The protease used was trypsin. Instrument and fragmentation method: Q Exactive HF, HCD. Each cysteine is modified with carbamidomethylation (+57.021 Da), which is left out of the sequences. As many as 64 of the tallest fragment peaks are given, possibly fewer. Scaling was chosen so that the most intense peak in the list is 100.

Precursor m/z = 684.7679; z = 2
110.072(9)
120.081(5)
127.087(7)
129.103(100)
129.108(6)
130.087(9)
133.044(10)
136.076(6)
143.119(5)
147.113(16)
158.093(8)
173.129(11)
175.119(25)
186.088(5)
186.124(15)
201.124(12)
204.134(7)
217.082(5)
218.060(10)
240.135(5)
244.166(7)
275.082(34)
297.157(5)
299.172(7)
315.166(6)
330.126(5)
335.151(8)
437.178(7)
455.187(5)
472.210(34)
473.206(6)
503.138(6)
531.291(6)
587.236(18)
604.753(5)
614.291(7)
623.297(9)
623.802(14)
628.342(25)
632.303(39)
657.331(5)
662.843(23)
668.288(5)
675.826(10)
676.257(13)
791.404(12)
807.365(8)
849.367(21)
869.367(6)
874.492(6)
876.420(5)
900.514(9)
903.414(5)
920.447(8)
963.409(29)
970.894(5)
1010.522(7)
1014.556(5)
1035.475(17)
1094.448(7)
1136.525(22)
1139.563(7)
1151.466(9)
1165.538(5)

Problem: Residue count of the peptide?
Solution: The peptide is 11 residues long.

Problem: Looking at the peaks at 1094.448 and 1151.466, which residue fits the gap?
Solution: A residue mass of 57.021, that of glycine (G), matches the observed gap of 57.018.

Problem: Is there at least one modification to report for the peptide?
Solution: The answer is no.

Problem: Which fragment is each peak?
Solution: b3 (275.082); y3 (472.210); y7 (963.409); y1 (175.119); y6 (849.367); y4 (587.236); p-NH3^2 (676.257); b2 (218.060); a1 (133.044); imm(H) (110.072); y9 (1151.466); y2 (335.151); y1-NH3 (158.093); y8 (1094.448); b5-NH3 (503.138); imm(Y) (136.076); y7-H2O^2 (473.206); y5-H2O (668.288); y3-NH3 (455.187); y10^2 (604.753)

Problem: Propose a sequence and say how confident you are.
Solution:
* CGGMNYVDHCR (0.99)

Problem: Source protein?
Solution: Fumarylacetoacetate hydrolase domain-containing protein 2-like (LOC116302201, A0A6P8IKK9, Actinia tenebrosa), residues 82 to 92.

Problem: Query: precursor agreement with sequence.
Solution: Calculated m/z: 684.7657; error: +3.2 ppm.

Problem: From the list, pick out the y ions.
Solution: y1, y2, y3, y4, y6, y7, y8, y9 and y10.

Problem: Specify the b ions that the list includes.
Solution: b2 and b3.